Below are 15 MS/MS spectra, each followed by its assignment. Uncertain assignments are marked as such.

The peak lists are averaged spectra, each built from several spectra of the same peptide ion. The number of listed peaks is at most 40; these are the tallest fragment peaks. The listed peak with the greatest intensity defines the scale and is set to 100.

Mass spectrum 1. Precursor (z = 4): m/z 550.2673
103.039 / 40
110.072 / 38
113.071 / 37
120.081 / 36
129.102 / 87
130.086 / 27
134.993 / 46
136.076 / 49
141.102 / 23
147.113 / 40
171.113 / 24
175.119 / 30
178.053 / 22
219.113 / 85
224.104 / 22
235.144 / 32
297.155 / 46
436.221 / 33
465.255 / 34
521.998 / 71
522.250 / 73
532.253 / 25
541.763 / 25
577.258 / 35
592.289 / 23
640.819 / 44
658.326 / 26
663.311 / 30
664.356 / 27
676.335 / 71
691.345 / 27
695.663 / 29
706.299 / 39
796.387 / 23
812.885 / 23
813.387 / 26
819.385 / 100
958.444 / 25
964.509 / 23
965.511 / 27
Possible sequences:
1) LPTDFNEGAKNNTYSRNEK	highly likely
Share of listed intensity explained: 35%
Source protein: Ferrichrome outer membrane transporter/phage receptor (fhuA, P06971)
Peak annotations:
103.039 / 40 ?
110.072 / 38 ?
113.071 / 37 ?
120.081 / 36 F immonium
129.102 / 87 y1-18
130.086 / 27 y1-17
134.993 / 46 ?
136.076 / 49 Y immonium
141.102 / 23 ?
147.113 / 40 y1
171.113 / 24 ?
175.119 / 30 ?
178.053 / 22 ?
219.113 / 85 ?
224.104 / 22 ?
235.144 / 32 ?
297.155 / 46 ?
436.221 / 33 ?
465.255 / 34 ?
521.998 / 71 y18^4
522.250 / 73 y18^4+i
532.253 / 25 ?
541.763 / 25 ?
577.258 / 35 ?
592.289 / 23 ?
640.819 / 44 ?
658.326 / 26 ?
663.311 / 30 y17^3
664.356 / 27 ?
676.335 / 71 ?
691.345 / 27 y12^2
695.663 / 29 y18^3
706.299 / 39 ?
796.387 / 23 y6
812.885 / 23 y14^2
813.387 / 26 y14^2+i
819.385 / 100 ?
958.444 / 25 ?
964.509 / 23 ?
965.511 / 27 ?

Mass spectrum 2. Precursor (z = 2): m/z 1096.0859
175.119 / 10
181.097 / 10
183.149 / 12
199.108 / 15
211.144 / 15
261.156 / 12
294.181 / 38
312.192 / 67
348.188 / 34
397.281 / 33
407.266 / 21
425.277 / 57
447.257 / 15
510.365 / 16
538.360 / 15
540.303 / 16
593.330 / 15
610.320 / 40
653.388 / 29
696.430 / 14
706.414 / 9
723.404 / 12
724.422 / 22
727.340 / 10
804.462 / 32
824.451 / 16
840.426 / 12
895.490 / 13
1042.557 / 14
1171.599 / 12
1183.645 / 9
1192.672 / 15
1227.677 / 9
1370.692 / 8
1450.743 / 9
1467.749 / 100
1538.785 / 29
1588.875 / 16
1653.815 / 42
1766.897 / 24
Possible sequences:
1) LPTIIDAPAQEFATIYVSGGK	almost certain
Share of listed intensity explained: 85%
Source protein: Cys-tRNA(Pro)/Cys-tRNA(Cys) deacylase YbaK (ybaK, P0AAR3)
Peak annotations:
175.119 / 10 ?
181.097 / 10 PT-18 internal
183.149 / 12 a2
199.108 / 15 PT internal
211.144 / 15 b2
261.156 / 12 y3
294.181 / 38 b3-18
312.192 / 67 b3
348.188 / 34 y4
397.281 / 33 a4
407.266 / 21 b4-18
425.277 / 57 b4
447.257 / 15 y5
510.365 / 16 a5
538.360 / 15 b5
540.303 / 16 PTIID internal
593.330 / 15 ?
610.320 / 40 y6
653.388 / 29 b6
696.430 / 14 a7
706.414 / 9 b7-18
723.404 / 12 y7
724.422 / 22 b7
727.340 / 10 ?
804.462 / 32 ?
824.451 / 16 y8
840.426 / 12 ?
895.490 / 13 y9
1042.557 / 14 y10
1171.599 / 12 y11
1183.645 / 9 ?
1192.672 / 15 ?
1227.677 / 9 ?
1370.692 / 8 y13
1450.743 / 9 ?
1467.749 / 100 y14
1538.785 / 29 y15
1588.875 / 16 ?
1653.815 / 42 y16
1766.897 / 24 y17

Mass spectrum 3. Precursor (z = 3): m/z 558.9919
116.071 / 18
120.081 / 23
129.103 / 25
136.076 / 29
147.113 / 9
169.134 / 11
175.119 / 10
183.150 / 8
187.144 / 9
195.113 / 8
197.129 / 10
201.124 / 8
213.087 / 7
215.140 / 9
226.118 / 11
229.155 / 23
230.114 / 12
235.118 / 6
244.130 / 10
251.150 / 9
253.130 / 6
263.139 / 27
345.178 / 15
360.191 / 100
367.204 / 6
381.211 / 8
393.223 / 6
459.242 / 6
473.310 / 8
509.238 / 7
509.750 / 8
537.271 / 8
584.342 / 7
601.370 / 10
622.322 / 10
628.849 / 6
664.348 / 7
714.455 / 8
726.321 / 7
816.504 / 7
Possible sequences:
1) MKLQYPVTLQLNVK	almost certain
Share of listed intensity explained: 47%
Peak annotations:
116.071 / 18 ?
120.081 / 23 ?
129.103 / 25 y1-18
136.076 / 29 Y immonium
147.113 / 9 y1
169.134 / 11 ?
175.119 / 10 ?
183.150 / 8 ?
187.144 / 9 ?
195.113 / 8 ?
197.129 / 10 ?
201.124 / 8 ?
213.087 / 7 ?
215.140 / 9 ?
226.118 / 11 ?
229.155 / 23 y2-17
230.114 / 12 ?
235.118 / 6 ?
244.130 / 10 ?
251.150 / 9 b4^2
253.130 / 6 ?
263.139 / 27 ?
345.178 / 15 ?
360.191 / 100 YPV internal
367.204 / 6 ?
381.211 / 8 b6^2
393.223 / 6 ?
459.242 / 6 ?
473.310 / 8 y4
509.238 / 7 ?
509.750 / 8 ?
537.271 / 8 ?
584.342 / 7 y5-17
601.370 / 10 y5
622.322 / 10 ?
628.849 / 6 ?
664.348 / 7 b5
714.455 / 8 y6
726.321 / 7 ?
816.504 / 7 ?

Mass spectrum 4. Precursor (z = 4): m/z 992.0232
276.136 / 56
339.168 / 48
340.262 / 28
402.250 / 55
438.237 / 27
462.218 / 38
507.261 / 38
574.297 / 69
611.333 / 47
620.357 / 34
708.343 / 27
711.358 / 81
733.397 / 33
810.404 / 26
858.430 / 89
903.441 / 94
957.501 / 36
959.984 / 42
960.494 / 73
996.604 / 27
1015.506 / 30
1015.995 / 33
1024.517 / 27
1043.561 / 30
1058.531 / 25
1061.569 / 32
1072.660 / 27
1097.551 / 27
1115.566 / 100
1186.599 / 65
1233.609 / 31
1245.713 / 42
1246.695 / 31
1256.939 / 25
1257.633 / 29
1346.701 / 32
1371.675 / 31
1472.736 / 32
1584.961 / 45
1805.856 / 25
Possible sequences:
1) LLIPTGLHQVLN[Deamidated]TIAWFQIGEFTNAAGTVFHGDINR	highly likely
Share of listed intensity explained: 66%
Source protein: PTS system N-acetylglucosamine-specific EIICBA component (nagE, P09323)
Peak annotations:
276.136 / 56 FQ internal
339.168 / 48 ?
340.262 / 28 b3
402.250 / 55 y3
438.237 / 27 ?
462.218 / 38 WFQ internal
507.261 / 38 ?
574.297 / 69 y5
611.333 / 47 ?
620.357 / 34 ?
708.343 / 27 ?
711.358 / 81 y6
733.397 / 33 ?
810.404 / 26 y15^2
858.430 / 89 y7
903.441 / 94 y17^2
957.501 / 36 y8
959.984 / 42 y18^2
960.494 / 73 y18^2+i
996.604 / 27 ?
1015.506 / 30 y19-17^2
1015.995 / 33 y19-17^2+i
1024.517 / 27 ?
1043.561 / 30 ?
1058.531 / 25 y9
1061.569 / 32 ?
1072.660 / 27 b10
1097.551 / 27 y20^2
1115.566 / 100 y10
1186.599 / 65 y11
1233.609 / 31 ?
1245.713 / 42 ?
1246.695 / 31 ?
1256.939 / 25 ?
1257.633 / 29 y12
1346.701 / 32 ?
1371.675 / 31 y13
1472.736 / 32 y14
1584.961 / 45 ?
1805.856 / 25 y17

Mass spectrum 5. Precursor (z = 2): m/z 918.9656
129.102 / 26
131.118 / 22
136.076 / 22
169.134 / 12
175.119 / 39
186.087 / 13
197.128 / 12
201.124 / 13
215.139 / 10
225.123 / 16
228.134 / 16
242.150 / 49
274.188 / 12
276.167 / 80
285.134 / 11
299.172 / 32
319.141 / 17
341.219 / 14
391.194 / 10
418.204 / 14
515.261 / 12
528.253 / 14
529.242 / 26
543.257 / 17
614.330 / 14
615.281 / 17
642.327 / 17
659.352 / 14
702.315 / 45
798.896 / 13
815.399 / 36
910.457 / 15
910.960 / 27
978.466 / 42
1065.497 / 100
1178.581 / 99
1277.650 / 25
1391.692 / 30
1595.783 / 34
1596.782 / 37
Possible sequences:
1) LQGFNVLSYLSSHDTR	almost certain
Share of listed intensity explained: 81%
Source protein: Periplasmic alpha-amylase (malS, P25718)
Peak annotations:
129.102 / 26 ?
131.118 / 22 ?
136.076 / 22 Y immonium
169.134 / 12 ?
175.119 / 39 y1
186.087 / 13 QG internal
197.128 / 12 ?
201.124 / 13 LS internal
215.139 / 10 ?
225.123 / 16 b2-17
228.134 / 16 ?
242.150 / 49 b2
274.188 / 12 ?
276.167 / 80 y2
285.134 / 11 ?
299.172 / 32 b3
319.141 / 17 GFN internal
341.219 / 14 ?
391.194 / 10 y3
418.204 / 14 GFNV internal
515.261 / 12 ?
528.253 / 14 y4
529.242 / 26 ?
543.257 / 17 b5-17
614.330 / 14 ?
615.281 / 17 y5
642.327 / 17 b6-17
659.352 / 14 b6
702.315 / 45 y6
798.896 / 13 ?
815.399 / 36 y7
910.457 / 15 parent-17^2
910.960 / 27 parent-17^2+i
978.466 / 42 y8
1065.497 / 100 y9
1178.581 / 99 y10
1277.650 / 25 y11
1391.692 / 30 y12
1595.783 / 34 y14
1596.782 / 37 y14+i

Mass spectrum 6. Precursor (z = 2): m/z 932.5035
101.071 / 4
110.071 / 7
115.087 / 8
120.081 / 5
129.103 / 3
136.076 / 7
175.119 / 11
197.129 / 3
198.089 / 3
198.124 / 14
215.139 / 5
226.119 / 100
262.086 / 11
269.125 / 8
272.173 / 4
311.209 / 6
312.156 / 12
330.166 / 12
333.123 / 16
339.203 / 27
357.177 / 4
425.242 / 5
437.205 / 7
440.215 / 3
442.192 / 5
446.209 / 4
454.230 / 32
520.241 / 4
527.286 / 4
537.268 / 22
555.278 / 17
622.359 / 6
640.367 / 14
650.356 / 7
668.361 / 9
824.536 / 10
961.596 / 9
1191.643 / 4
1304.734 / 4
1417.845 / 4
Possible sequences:
1) M[Oxidation]N[Deamidated]AIIIDDHPLAIAAIR	highly likely
Share of listed intensity explained: 10%
Source protein: DNA-binding transcriptional activator EvgA (evgA, P0ACZ4)
Peak annotations:
101.071 / 4 ?
110.071 / 7 H immonium
115.087 / 8 ?
120.081 / 5 ?
129.103 / 3 ?
136.076 / 7 ?
175.119 / 11 y1
197.129 / 3 ?
198.089 / 3 ?
198.124 / 14 ?
215.139 / 5 ?
226.119 / 100 ?
262.086 / 11 ?
269.125 / 8 ?
272.173 / 4 ?
311.209 / 6 ?
312.156 / 12 ?
330.166 / 12 ?
333.123 / 16 ?
339.203 / 27 ?
357.177 / 4 ?
425.242 / 5 ?
437.205 / 7 ?
440.215 / 3 ?
442.192 / 5 ?
446.209 / 4 ?
454.230 / 32 ?
520.241 / 4 ?
527.286 / 4 ?
537.268 / 22 ?
555.278 / 17 ?
622.359 / 6 ?
640.367 / 14 ?
650.356 / 7 ?
668.361 / 9 ?
824.536 / 10 y8
961.596 / 9 y9
1191.643 / 4 y11
1304.734 / 4 y12
1417.845 / 4 ?

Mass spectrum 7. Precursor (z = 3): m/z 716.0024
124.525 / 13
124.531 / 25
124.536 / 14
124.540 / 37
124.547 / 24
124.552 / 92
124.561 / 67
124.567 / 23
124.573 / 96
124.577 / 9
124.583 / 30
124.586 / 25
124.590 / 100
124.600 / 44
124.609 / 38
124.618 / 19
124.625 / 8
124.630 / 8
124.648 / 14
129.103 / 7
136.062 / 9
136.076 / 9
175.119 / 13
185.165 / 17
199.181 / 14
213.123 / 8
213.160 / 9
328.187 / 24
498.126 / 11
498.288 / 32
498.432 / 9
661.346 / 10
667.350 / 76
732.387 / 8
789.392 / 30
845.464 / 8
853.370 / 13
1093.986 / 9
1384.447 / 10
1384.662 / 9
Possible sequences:
1) LVDLPGYGY[Phospho]AEVPEEMKR	about even
2) LVDLPGY[Phospho]GYAEVPEEMKR	less likely
Localization is not certain.
Source protein: Probable GTP-binding protein EngB (engB, P0A6P7)
Peak annotations, assuming the first:
124.525 / 13 ?
124.531 / 25 ?
124.536 / 14 ?
124.540 / 37 ?
124.547 / 24 ?
124.552 / 92 ?
124.561 / 67 ?
124.567 / 23 ?
124.573 / 96 ?
124.577 / 9 ?
124.583 / 30 ?
124.586 / 25 ?
124.590 / 100 ?
124.600 / 44 ?
124.609 / 38 ?
124.618 / 19 ?
124.625 / 8 ?
124.630 / 8 ?
124.648 / 14 ?
129.103 / 7 ?
136.062 / 9 ?
136.076 / 9 Y immonium
175.119 / 13 y1
185.165 / 17 a2
199.181 / 14 ?
213.123 / 8 ?
213.160 / 9 b2
328.187 / 24 b3
498.126 / 11 ?
498.288 / 32 ?
498.432 / 9 ?
661.346 / 10 ?
667.350 / 76 ?
732.387 / 8 ?
789.392 / 30 y6
845.464 / 8 ?
853.370 / 13 y14^2
1093.986 / 9 ?
1384.447 / 10 ?
1384.662 / 9 ?

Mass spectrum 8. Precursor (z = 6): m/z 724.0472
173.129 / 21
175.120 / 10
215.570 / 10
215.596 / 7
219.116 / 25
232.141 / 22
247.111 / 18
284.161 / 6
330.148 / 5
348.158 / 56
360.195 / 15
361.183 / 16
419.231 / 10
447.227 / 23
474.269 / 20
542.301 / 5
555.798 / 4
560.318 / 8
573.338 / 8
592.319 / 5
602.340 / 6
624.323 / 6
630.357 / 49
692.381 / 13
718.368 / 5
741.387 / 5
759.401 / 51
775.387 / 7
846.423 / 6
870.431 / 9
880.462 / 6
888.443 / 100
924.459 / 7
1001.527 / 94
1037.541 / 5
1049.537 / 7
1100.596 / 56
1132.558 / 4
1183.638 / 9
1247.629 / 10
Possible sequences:
1) LN[Deamidated]LLALRFANSLFVNNWDNRTIDHVEITVAEEVGIEGR	less likely
2) LNLLALRFANSLFVN[Deamidated]NWDNRTIDHVEITVAEEVGIEGR	less likely
3) LNLLALRFANSLFVNN[Deamidated]WDNRTIDHVEITVAEEVGIEGR	less likely
4) LNLLALRFANSLFVNNWDN[Deamidated]RTIDHVEITVAEEVGIEGR	less likely
Localization is not certain.
Peak annotations, assuming the first:
173.129 / 21 ?
175.120 / 10 y1
215.570 / 10 ?
215.596 / 7 ?
219.116 / 25 FA internal
232.141 / 22 y2
247.111 / 18 ?
284.161 / 6 ?
330.148 / 5 ?
348.158 / 56 ?
360.195 / 15 ?
361.183 / 16 y3
419.231 / 10 ?
447.227 / 23 ?
474.269 / 20 y4
542.301 / 5 ?
555.798 / 4 ?
560.318 / 8 ?
573.338 / 8 ?
592.319 / 5 ?
602.340 / 6 ?
624.323 / 6 ?
630.357 / 49 y6
692.381 / 13 ?
718.368 / 5 ?
741.387 / 5 y7-18
759.401 / 51 y7
775.387 / 7 ?
846.423 / 6 ?
870.431 / 9 y8-18
880.462 / 6 ?
888.443 / 100 y8
924.459 / 7 ?
1001.527 / 94 ?
1037.541 / 5 ?
1049.537 / 7 ?
1100.596 / 56 ?
1132.558 / 4 ?
1183.638 / 9 ?
1247.629 / 10 ?

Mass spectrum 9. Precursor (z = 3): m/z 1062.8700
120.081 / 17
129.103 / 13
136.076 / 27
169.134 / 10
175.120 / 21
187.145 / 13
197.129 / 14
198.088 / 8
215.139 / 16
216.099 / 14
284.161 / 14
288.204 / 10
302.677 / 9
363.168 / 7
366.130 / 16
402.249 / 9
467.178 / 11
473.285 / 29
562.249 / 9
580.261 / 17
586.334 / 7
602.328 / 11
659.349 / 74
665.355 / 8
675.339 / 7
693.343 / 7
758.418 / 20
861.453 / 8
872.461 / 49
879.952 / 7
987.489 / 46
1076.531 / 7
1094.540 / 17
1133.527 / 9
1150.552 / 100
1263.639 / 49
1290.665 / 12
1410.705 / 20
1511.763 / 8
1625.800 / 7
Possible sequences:
1) LTSYDIGTKDPVTGLNTFIYDNVGEANIR	almost certain
Share of listed intensity explained: 94%
Peak annotations:
120.081 / 17 F immonium
129.103 / 13 ?
136.076 / 27 Y immonium
169.134 / 10 ?
175.120 / 21 y1
187.145 / 13 a2
197.129 / 14 b2-18
198.088 / 8 NT-18 internal
215.139 / 16 b2
216.099 / 14 NT internal
284.161 / 14 b3-18
288.204 / 10 y2
302.677 / 9 ?
363.168 / 7 NTF internal
366.130 / 16 SYD internal
402.249 / 9 y3
467.178 / 11 TSYD internal
473.285 / 29 y4
562.249 / 9 b5-18
580.261 / 17 b5
586.334 / 7 ?
602.328 / 11 y5
659.349 / 74 y6
665.355 / 8 a6
675.339 / 7 b6-18
693.343 / 7 b6
758.418 / 20 y7
861.453 / 8 ?
872.461 / 49 y8
879.952 / 7 b17-18^2
987.489 / 46 y9
1076.531 / 7 b10-18
1094.540 / 17 b10
1133.527 / 9 y10-17
1150.552 / 100 y10
1263.639 / 49 y11
1290.665 / 12 b12
1410.705 / 20 y12
1511.763 / 8 y13
1625.800 / 7 y14

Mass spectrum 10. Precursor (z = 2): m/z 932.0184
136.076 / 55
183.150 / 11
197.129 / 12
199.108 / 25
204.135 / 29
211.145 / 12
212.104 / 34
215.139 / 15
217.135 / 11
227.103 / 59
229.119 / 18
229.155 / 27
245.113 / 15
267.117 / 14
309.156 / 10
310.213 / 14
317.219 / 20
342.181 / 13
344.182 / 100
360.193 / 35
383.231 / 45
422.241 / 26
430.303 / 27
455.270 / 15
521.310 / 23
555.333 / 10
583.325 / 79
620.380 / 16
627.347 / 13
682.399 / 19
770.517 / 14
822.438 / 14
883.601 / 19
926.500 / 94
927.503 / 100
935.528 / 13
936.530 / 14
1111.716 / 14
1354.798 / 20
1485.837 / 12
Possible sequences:
1) LTYMDQDILNLILLGK	almost certain
Share of listed intensity explained: 24%
Peak annotations:
136.076 / 55 Y immonium
183.150 / 11 ?
197.129 / 12 b2-18
199.108 / 25 ?
204.135 / 29 y2
211.145 / 12 ?
212.104 / 34 ?
215.139 / 15 b2
217.135 / 11 ?
227.103 / 59 ?
229.119 / 18 ?
229.155 / 27 ?
245.113 / 15 ?
267.117 / 14 ?
309.156 / 10 ?
310.213 / 14 ?
317.219 / 20 y3
342.181 / 13 ?
344.182 / 100 ?
360.193 / 35 b3-18
383.231 / 45 ?
422.241 / 26 ?
430.303 / 27 y4
455.270 / 15 ?
521.310 / 23 ?
555.333 / 10 ?
583.325 / 79 ?
620.380 / 16 ?
627.347 / 13 ?
682.399 / 19 ?
770.517 / 14 y7
822.438 / 14 ?
883.601 / 19 y8
926.500 / 94 ?
927.503 / 100 ?
935.528 / 13 ?
936.530 / 14 ?
1111.716 / 14 y10
1354.798 / 20 y12
1485.837 / 12 y13

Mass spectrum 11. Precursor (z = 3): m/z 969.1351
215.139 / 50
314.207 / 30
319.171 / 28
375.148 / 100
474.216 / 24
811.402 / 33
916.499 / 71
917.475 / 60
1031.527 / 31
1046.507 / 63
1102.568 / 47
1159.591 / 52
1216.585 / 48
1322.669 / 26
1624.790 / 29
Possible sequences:
1) MGWVPPMGSHSDALTHVAN[Deamidated]GQIVIC[Carbamidomethyl]AR	about even
Peak annotations:
215.139 / 50 LT internal
314.207 / 30 ?
319.171 / 28 ?
375.148 / 100 b3
474.216 / 24 b4
811.402 / 33 ?
916.499 / 71 y8
917.475 / 60 ?
1031.527 / 31 y9
1046.507 / 63 ?
1102.568 / 47 y10
1159.591 / 52 ?
1216.585 / 48 y23^2
1322.669 / 26 ?
1624.790 / 29 ?

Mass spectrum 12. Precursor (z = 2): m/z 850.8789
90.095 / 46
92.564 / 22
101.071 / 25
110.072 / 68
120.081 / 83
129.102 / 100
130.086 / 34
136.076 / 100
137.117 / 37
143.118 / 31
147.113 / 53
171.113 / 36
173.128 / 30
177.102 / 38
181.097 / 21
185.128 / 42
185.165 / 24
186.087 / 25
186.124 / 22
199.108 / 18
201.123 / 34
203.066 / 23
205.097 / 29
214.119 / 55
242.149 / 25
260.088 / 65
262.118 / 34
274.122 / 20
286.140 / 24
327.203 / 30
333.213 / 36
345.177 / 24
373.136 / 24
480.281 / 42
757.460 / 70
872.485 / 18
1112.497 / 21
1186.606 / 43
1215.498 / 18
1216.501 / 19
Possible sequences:
1) LSDGLCMEDEQFSVK	highly likely
Share of listed intensity explained: 42%
Source protein: Nitrite reductase (NADH) small subunit (nirD, P0A9I8)
Peak annotations:
90.095 / 46 ?
92.564 / 22 ?
101.071 / 25 Q immonium
110.072 / 68 ?
120.081 / 83 F immonium
129.102 / 100 y1-18
130.086 / 34 y1-17
136.076 / 100 ?
137.117 / 37 ?
143.118 / 31 ?
147.113 / 53 y1
171.113 / 36 ?
173.128 / 30 a2
177.102 / 38 ?
181.097 / 21 ?
185.128 / 42 ?
185.165 / 24 ?
186.087 / 25 ?
186.124 / 22 ?
199.108 / 18 ?
201.123 / 34 b2
203.066 / 23 ?
205.097 / 29 ?
214.119 / 55 ?
242.149 / 25 ?
260.088 / 65 SDG internal
262.118 / 34 ?
274.122 / 20 GLC internal
286.140 / 24 DGL internal
327.203 / 30 ?
333.213 / 36 y3
345.177 / 24 ?
373.136 / 24 DEQ internal
480.281 / 42 y4
757.460 / 70 ?
872.485 / 18 ?
1112.497 / 21 y9
1186.606 / 43 ?
1215.498 / 18 y10
1216.501 / 19 y10+i

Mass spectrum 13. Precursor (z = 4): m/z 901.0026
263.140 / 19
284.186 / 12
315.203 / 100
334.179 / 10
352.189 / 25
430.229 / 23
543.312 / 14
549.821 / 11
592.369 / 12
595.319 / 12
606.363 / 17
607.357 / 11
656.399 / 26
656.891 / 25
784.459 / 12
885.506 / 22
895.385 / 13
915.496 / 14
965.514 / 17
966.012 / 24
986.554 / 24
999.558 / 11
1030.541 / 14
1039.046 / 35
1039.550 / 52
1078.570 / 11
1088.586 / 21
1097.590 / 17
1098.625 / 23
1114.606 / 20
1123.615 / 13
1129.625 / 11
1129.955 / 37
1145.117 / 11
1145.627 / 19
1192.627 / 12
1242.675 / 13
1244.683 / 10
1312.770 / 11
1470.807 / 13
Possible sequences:
1) LTPALGQQKLYVLVFTTEKDLQQTTQLLDPAK	almost certain
Share of listed intensity explained: 77%
Source protein: Maltose operon periplasmic protein (malM, P03841)
Peak annotations:
263.140 / 19 YV internal
284.186 / 12 ?
315.203 / 100 y3
334.179 / 10 ?
352.189 / 25 ?
430.229 / 23 y4
543.312 / 14 y5
549.821 / 11 ?
592.369 / 12 ?
595.319 / 12 PALGQQ internal
606.363 / 17 ?
607.357 / 11 b11^2
656.399 / 26 y6
656.891 / 25 b12^2
784.459 / 12 y7
885.506 / 22 y8
895.385 / 13 ?
915.496 / 14 ?
965.514 / 17 y17^2
966.012 / 24 y17^2+i
986.554 / 24 y9
999.558 / 11 ?
1030.541 / 14 y18-17^2
1039.046 / 35 y18^2
1039.550 / 52 y18^2+i
1078.570 / 11 ?
1088.586 / 21 y19^2
1097.590 / 17 y10-17
1098.625 / 23 ?
1114.606 / 20 y10
1123.615 / 13 b20^2
1129.625 / 11 y30^3
1129.955 / 37 y30^3+i
1145.117 / 11 y20^2
1145.627 / 19 y20^2+i
1192.627 / 12 ?
1242.675 / 13 y11
1244.683 / 10 ?
1312.770 / 11 b12
1470.807 / 13 y13

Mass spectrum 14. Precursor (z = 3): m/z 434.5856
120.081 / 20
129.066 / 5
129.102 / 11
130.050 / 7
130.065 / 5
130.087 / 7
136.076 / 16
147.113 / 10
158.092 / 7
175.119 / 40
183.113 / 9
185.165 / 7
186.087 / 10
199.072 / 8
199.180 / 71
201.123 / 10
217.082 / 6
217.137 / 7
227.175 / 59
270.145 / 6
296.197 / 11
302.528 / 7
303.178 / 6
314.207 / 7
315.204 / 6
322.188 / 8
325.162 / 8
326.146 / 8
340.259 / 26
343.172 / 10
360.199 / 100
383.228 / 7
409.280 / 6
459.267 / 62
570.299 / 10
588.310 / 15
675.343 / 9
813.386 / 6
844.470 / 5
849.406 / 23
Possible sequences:
1) LLLISSSEVGQR	almost certain
Share of listed intensity explained: 75%
Source protein: Quinone oxidoreductase 2 (qorB, P39315)
Peak annotations:
120.081 / 20 ?
129.066 / 5 ?
129.102 / 11 ?
130.050 / 7 ?
130.065 / 5 ?
130.087 / 7 ?
136.076 / 16 ?
147.113 / 10 ?
158.092 / 7 y1-17
175.119 / 40 y1
183.113 / 9 IS-18 internal
185.165 / 7 ?
186.087 / 10 GQ internal
199.072 / 8 SE-18 internal
199.180 / 71 a2
201.123 / 10 IS internal
217.082 / 6 SE internal
217.137 / 7 ?
227.175 / 59 b2
270.145 / 6 ?
296.197 / 11 LIS-18 internal
302.528 / 7 ?
303.178 / 6 y2
314.207 / 7 LIS internal
315.204 / 6 ?
322.188 / 8 ?
325.162 / 8 ?
326.146 / 8 ?
340.259 / 26 b3
343.172 / 10 y3-17
360.199 / 100 y3
383.228 / 7 ?
409.280 / 6 ?
459.267 / 62 y4
570.299 / 10 y5-18
588.310 / 15 y5
675.343 / 9 y6
813.386 / 6 ?
844.470 / 5 ?
849.406 / 23 y8

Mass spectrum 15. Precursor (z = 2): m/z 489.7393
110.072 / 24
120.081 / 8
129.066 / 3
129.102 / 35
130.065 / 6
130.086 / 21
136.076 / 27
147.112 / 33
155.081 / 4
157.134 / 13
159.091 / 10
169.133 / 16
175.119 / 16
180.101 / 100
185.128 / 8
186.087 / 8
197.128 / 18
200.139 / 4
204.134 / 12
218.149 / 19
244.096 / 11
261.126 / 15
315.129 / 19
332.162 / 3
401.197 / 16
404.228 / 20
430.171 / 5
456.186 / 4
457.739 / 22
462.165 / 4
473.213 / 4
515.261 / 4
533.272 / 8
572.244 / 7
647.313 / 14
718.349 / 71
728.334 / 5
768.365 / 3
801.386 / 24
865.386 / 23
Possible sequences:
1) LM[Oxidation]ANEWAK	almost certain
Share of listed intensity explained: 56%
Source protein: 2-dehydro-3-deoxy-D-gluconate 5-dehydrogenase (kduD, P37769)
Peak annotations:
110.072 / 24 ?
120.081 / 8 ?
129.066 / 3 ?
129.102 / 35 y1-18
130.065 / 6 ?
130.086 / 21 y1-17
136.076 / 27 ?
147.112 / 33 y1
155.081 / 4 ?
157.134 / 13 ?
159.091 / 10 W immonium
169.133 / 16 ?
175.119 / 16 ?
180.101 / 100 ?
185.128 / 8 ?
186.087 / 8 ?
197.128 / 18 b2-64
200.139 / 4 y2-18
204.134 / 12 ?
218.149 / 19 y2
244.096 / 11 ?
261.126 / 15 b2
315.129 / 19 ANE internal
332.162 / 3 b3
401.197 / 16 ?
404.228 / 20 y3
430.171 / 5 NEW internal
456.186 / 4 ?
457.739 / 22 parent-64^2
462.165 / 4 M[Oxidation]ANE internal
473.213 / 4 ?
515.261 / 4 y4-18
533.272 / 8 y4
572.244 / 7 ?
647.313 / 14 y5
718.349 / 71 y6
728.334 / 5 ?
768.365 / 3 b7-64
801.386 / 24 y7-64
865.386 / 23 y7

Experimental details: The material is from Escherichia coli. Method used for fragmentation: HCD.